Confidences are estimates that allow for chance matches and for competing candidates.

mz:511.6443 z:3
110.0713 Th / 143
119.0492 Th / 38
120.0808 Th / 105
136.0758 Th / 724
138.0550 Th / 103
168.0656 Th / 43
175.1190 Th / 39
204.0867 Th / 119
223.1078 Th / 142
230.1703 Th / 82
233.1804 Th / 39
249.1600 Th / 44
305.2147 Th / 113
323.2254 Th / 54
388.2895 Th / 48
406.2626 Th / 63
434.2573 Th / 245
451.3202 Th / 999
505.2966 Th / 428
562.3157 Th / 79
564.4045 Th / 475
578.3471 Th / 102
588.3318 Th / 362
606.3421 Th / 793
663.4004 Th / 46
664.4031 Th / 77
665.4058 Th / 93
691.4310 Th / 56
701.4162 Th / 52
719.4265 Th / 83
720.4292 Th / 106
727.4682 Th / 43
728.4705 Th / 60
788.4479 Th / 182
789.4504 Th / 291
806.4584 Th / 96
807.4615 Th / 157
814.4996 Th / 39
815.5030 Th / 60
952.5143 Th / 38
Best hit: [TMTpro]-EATISYIK[TMTpro] - 0.99
Modifications: a TMTpro tag on the N-terminus and a TMTpro tag on K8 | Molecular formula: C58[13C]14H119N11[15N]4O20 | Calculated mass: 1531.9107 Da | Explained intensity: 71% | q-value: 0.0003 | Protein match: Phosphatidylinositol 4,5-bisphosphate 3-kinase catalytic subunit beta isoform (Pik3cb, Q9Z1L0) | Residues: 49-56 | Organism: Rattus norvegicus | Precursor neutral mass: 1531.911 Da | Order taken from the database: none
What each peak is:
m/z 136.0758: imm Y
m/z 305.2147: tag ion
m/z 406.2626: a1
m/z 434.2573: b1
m/z 451.3202: y1
m/z 505.2966: b2
m/z 564.4045: y2
m/z 578.3471: a3
m/z 588.3318: b3-H2O
m/z 606.3421: b3
m/z 691.4310: a4
m/z 701.4162: b4-H2O
m/z 719.4265: b4
m/z 727.4682: y3
m/z 788.4479: b5-H2O
m/z 806.4584: b5
m/z 814.4996: y4

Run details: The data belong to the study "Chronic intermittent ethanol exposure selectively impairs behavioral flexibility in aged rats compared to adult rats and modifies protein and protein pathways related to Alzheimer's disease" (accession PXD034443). This one is from Rattus norvegicus. Sample conditions: material: hippocampus; time: young adult (8 weeks old at start); tmt mix: ethanol gavage and water gavage rats; fraction: 5. The digest was prepared with trypsin. Acquisition instrument: Q Exactive HF.